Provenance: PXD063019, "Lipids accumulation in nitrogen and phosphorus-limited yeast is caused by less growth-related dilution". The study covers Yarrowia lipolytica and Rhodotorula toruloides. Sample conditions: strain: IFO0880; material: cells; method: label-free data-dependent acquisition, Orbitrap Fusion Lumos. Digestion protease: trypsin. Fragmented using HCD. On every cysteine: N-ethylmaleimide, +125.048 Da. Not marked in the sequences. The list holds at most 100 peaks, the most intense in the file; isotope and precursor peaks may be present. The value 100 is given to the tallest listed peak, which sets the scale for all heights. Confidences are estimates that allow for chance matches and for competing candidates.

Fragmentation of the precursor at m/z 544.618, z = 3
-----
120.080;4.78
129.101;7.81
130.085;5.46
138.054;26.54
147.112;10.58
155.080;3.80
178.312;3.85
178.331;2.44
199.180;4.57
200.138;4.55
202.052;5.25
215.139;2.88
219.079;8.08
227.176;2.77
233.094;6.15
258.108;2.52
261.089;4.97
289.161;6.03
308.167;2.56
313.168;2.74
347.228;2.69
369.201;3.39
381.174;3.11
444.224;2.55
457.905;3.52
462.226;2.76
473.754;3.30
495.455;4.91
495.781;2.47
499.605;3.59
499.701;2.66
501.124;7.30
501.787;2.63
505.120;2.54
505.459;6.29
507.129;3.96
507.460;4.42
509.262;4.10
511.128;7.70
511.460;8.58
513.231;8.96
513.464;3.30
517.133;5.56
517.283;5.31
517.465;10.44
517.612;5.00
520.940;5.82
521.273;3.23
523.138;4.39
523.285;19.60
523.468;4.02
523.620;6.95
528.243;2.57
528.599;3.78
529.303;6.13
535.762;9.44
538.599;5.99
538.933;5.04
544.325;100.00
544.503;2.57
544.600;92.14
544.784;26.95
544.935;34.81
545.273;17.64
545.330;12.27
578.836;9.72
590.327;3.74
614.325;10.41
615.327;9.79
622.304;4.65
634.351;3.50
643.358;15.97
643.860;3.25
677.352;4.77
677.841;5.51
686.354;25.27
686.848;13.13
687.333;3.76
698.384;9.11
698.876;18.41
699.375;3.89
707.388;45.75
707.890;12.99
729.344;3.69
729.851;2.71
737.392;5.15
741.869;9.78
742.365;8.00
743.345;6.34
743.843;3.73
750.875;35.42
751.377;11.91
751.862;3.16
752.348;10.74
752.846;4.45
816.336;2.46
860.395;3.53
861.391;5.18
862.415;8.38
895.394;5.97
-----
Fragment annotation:
* 129.101 = y1-H2O
* 130.085 = y1-NH3
* 147.112 = y1
* 155.080 = b2-CH4SO
* 219.079 = b2
* 347.228 = y3
* 520.940 = y14³⁺
* 521.273 = y14³⁺ M+1
* 523.285 = p-CH4SO³⁺
* 523.620 = p-CH4SO³⁺ M+1
* 529.303 = y10²⁺
* 578.836 = y11²⁺
* 634.351 = y12-H2O²⁺
* 643.358 = y12²⁺
* 643.860 = y12²⁺ M+1
* 698.384 = y13-H2O²⁺
* 698.876 = y13-NH3²⁺
* 699.375 = y13-NH3²⁺ M+1
* 707.388 = y13²⁺
* 707.890 = y13²⁺ M+1
Proposed peptide: AM[Oxidation]QEVEGSRAPISIK
P(correct): 99%
Molecular formula: C68H118N20O24S | Matched intensity: 22% | Backbone bonds with an ion: 7 of 14 | Source protein: BY PROTMAP: gi|647398784|emb|CDR43018.1| RHTO0S07e06656g1_1 [Rhodosporidium toruloides] (FGENESH: predicted gene_7.206, A0A0K3CHK0) | Position in protein: 75-89 | Organism: Rhodotorula toruloides | Measured neutral mass: 1630.832 Da | Residues whose order the peaks leave open: E6-I12, S13-I14